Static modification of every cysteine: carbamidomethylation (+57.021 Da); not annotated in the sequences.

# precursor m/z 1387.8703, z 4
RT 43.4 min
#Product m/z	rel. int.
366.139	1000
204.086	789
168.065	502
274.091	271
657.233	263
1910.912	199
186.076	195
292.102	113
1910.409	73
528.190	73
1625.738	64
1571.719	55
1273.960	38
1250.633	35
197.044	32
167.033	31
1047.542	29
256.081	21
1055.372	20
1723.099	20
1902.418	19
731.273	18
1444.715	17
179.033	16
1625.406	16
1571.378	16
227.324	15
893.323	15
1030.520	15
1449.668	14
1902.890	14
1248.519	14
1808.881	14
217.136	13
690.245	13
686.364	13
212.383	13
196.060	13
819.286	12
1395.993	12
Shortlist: not identified
Neutral mass: 5547.452 Da

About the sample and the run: The sample: material: plasma. For digestion, trypsin was used. Ions fragmented via HCD.